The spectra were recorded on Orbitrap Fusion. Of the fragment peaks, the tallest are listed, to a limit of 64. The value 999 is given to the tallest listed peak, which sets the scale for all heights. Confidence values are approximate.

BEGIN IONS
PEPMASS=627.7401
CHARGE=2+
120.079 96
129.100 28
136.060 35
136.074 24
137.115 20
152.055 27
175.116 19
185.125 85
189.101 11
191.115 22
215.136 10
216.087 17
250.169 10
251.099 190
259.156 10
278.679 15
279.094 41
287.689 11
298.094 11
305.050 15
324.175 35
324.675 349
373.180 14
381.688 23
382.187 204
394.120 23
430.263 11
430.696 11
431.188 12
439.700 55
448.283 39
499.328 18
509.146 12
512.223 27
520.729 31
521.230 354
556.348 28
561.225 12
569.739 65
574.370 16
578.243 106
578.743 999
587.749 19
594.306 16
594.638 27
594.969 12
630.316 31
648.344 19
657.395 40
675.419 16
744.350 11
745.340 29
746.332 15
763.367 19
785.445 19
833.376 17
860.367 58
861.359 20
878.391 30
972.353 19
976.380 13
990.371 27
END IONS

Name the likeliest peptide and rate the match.
DYDDMS(ph)PR(+10)R(+10), probability 99%

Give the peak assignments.
- y1+ +R(+10), 185.125
- y3+ +PR(+10), 448.283
- y6+ +DMS(ph), 861.359
- y7+ +D, 976.380
- b2+ +DY, 279.094
- b3+ +D, 394.120
- b4+ +D, 509.146
- y4-H3PO4++, 259.156
- y5-H3PO4+, 648.344
- y5-H3PO4++, 324.675
- y6-H3PO4+, 763.367
- y6-H3PO4++, 382.187
- y7-H3PO4+, 878.391
- y7-H3PO4++, 439.700
- y8-H3PO4++, 521.230
- b8-H3PO4+, 972.353
- a2+, 251.099
- p-H3PO4++, 578.743
- Y immonium, 136.074

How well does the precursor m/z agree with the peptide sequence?
Calculated m/z: 627.7398; error: +0.4 ppm.